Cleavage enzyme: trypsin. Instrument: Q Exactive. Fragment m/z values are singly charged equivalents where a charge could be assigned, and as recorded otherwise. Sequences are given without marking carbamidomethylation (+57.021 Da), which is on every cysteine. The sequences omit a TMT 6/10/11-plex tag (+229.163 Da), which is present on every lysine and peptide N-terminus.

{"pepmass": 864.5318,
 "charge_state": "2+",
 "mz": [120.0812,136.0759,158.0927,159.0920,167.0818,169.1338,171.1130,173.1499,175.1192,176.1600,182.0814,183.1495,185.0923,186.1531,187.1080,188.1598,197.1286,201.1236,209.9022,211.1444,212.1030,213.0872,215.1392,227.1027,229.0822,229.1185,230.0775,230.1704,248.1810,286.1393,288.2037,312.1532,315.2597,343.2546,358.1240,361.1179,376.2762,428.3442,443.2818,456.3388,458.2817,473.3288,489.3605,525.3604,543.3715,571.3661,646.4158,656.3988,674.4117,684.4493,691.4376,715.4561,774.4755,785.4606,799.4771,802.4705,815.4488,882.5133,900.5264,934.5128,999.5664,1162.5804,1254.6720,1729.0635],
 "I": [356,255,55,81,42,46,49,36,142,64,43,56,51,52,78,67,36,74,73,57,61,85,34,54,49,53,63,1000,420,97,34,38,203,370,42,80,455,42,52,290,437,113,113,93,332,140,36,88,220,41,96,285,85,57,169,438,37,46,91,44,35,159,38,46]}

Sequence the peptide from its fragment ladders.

Precursor m/z 864.5318, charge 2+, neutral mass 1727.049 Da.

y series (read from the C-terminus; start 19.018, water plus a proton):
y1 376.2762: +357.2584 = K(+229.16)
y2 489.3605: +113.0843 = L/I
y4 715.4561: +226.0956 = a gap that fits E + P (order open)
From the last y ion to the whole peptide (MH+): 1012.60 = a gap, not read here

From a start of one proton (1.007), the b ions read from the N-terminal end:
b1 343.2546: +342.2473 = L/I with the terminal +229.16
b2 458.2817: +115.0271 = D
b3 571.3661: +113.0844 = L/I
b4 684.4493: +113.0832 = L/I
b5 799.4771: +115.0278 = D
b6 900.5264: +101.0493 = T

Between the cleavages of b 900.5264 and y 715.4561, by the precursor mass: 113.08 = L/I

Reading, N- to C-terminus: LDLLDTL(226.0956 Da)LK (unresolved stretches are given as masses). Mass does not tell L from I, so L stands for either.

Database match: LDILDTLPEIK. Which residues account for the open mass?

- PE: calculated 226.095, observed 226.0956
The whole peptide comes to 1727.049 Da, against 1727.049 measured.

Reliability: 0.99
Peak assignments:
  230.1704 tag ion
  376.2762 y1
  458.2817 b2
  343.2546 b1
  543.3715 a3
  715.4561 y4
  315.2597 a1
  799.4771 b5
  571.3661 b3
  489.3605 y2
  900.5264 b6
  882.5133 b6-H2O
  684.4493 b4